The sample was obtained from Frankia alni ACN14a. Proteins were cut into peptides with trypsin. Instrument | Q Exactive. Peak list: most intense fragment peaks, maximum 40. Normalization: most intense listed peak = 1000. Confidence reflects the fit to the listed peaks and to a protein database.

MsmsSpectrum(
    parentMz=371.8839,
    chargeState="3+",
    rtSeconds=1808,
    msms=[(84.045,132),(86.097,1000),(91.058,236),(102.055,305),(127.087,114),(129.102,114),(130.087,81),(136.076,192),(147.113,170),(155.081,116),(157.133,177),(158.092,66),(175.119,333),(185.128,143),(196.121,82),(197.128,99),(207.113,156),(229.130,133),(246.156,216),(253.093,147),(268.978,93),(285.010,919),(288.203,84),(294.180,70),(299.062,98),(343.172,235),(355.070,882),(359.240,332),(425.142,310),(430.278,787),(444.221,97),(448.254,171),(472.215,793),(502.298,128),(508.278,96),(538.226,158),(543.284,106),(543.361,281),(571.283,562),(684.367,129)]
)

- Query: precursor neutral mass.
  Multiplying (m/z − 1.00728) by 3 gives a neutral mass of 1112.630 Da.

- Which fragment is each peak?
    84.045 immonium E-H2O
  86.097 immonium L/I
  102.055 immonium E
  157.133 int LA-CO
  158.092 y1-NH3
  175.119 y1
  185.128 int LA
  229.130 y2-NH3
  246.156 y2
  343.172 b3
  359.240 y3
  430.278 y4
  444.221 a4
  472.215 b4
  543.361 y5
  571.283 b5
  684.367 b6

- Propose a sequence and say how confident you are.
  RADEVLAIAR
P(correct): 0.99